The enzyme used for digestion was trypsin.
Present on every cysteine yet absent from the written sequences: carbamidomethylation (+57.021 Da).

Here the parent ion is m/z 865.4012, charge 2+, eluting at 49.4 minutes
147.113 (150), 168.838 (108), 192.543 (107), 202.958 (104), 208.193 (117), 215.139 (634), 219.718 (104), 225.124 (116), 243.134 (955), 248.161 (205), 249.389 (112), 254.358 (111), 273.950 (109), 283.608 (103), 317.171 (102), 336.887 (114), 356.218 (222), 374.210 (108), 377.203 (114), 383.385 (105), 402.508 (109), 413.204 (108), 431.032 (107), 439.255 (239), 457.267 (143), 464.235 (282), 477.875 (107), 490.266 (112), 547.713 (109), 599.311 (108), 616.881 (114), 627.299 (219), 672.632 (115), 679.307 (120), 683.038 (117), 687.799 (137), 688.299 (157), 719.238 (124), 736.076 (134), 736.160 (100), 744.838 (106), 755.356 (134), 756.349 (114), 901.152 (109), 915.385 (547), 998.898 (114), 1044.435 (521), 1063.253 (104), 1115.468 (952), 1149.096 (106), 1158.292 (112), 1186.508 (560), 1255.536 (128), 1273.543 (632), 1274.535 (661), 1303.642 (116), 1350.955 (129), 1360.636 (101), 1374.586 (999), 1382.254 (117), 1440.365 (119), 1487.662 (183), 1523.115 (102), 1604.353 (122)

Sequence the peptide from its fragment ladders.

Neutral mass 1728.788 Da (precursor m/z 865.4012, 2+).

Starting from water plus a proton (19.018), the y series reads from the C-terminus:
y1 147.113: +128.095 = K
y2 248.161: +101.048 = T
y3 377.203: +129.042 = E
y4 464.235: +87.032 = S
y5 627.299: +163.064 = Y
y6 755.356: +128.057 = Q
y7 915.385: +160.029 = C(+57.02)
y8 1044.435: +129.050 = E
y9 1115.468: +71.033 = A
y10 1186.508: +71.040 = A
y11 1273.543: +87.035 = S
y12 1374.586: +101.043 = T
y13 1487.662: +113.076 = L/I
Between the last y ion and the whole peptide (MH+): 242.13 = tentatively E + L/I, or K + N, order unknown

b ions in order from the N-terminus, measured from a proton (1.007):
b2 243.134: +242.127 = tentatively E + L/I, or K + N, order unknown
b3 356.218: +113.084 = L/I
b4 457.267: +101.049 = T

Result: {242.127}LTSAAECQYSETK, incomplete where a mass is shown. I and L are not distinguished.

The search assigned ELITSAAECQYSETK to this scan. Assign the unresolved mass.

EL accounts for the 242.127 gap (calc. 242.127).
Whole peptide: calculated 1728.788 Da, measured 1728.788.

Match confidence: high, 99%
Peak annotations:
mz,ion
147.113,y1
215.139,a2
225.124,b2-H2O
243.134,b2
248.161,y2
356.218,b3
377.203,y3
439.255,b4-H2O
457.267,b4
464.235,y4
627.299,y5
687.799,y12 2+
688.299,y12 2+ 13C
755.356,y6
915.385,y7
1044.435,y8
1115.468,y9
1186.508,y10
1255.536,y11-H2O
1273.543,y11
1374.586,y12
1487.662,y13